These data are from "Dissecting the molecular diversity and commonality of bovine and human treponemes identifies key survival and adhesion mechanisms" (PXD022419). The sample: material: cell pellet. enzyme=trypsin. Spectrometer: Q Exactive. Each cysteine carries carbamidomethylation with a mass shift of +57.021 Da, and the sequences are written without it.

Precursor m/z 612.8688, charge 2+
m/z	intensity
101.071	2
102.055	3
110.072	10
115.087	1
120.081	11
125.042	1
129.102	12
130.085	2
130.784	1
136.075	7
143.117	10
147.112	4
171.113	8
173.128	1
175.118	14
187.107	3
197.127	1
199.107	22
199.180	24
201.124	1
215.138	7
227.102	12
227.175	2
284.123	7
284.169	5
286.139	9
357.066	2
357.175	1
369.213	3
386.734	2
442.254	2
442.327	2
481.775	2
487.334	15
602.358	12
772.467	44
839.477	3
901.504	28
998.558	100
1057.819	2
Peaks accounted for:
102.055 → imm E
143.117 → GL-CO internal
171.113 → GL internal
175.118 → y_1+
199.107 → PE-CO internal
199.180 → a_2+
227.102 → PE internal
227.175 → b_2+
284.123 → PEG internal
286.139 → GLD internal
357.175 → GLDA internal
386.734 → y_7++
442.254 → y_8-H2O++
487.334 → y_4+
602.358 → y_5+
772.467 → y_7+
901.504 → y_8+
998.558 → y_9+
Putative peptide: LIPEGLDALKR, probability 0.99
Modified residues: none; Formula: C55H97N15O16; Calculated mass: 1223.7238 Da; Precursor error: -0.6 ppm; Matched intensity: 79%; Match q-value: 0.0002; Protein match: ADP-ribosylglycohydrolase (HMPREF9195_01188, A0AA87NMG5); Protein positions: 78-88; Order taken from the database: G5-L6, A8-K10